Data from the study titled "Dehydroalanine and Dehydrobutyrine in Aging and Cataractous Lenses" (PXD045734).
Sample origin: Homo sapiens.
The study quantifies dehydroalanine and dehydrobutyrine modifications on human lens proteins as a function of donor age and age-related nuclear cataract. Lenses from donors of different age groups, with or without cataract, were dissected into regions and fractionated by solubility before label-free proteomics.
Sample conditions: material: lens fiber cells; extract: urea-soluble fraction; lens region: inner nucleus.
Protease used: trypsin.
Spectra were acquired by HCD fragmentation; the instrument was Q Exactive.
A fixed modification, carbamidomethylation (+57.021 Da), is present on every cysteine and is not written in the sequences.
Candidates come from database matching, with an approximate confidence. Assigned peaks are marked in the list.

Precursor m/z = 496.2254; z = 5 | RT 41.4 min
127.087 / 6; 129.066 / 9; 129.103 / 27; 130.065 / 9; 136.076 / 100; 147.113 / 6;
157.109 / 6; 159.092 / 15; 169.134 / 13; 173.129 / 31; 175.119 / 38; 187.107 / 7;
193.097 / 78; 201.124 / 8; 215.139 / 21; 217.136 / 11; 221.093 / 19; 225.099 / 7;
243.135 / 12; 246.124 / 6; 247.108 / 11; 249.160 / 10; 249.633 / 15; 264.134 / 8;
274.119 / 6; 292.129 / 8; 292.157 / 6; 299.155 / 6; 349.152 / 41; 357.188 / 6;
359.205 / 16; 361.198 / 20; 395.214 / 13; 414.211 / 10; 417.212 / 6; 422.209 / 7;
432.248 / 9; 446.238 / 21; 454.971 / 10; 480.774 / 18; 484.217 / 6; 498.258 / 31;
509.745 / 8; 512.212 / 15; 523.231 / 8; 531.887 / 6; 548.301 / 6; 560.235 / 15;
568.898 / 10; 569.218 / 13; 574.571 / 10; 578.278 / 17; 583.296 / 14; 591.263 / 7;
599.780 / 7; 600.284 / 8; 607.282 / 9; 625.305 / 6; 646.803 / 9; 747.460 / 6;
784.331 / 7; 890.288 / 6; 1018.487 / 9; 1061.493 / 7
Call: not identified
Observed mass: 2476.091 Da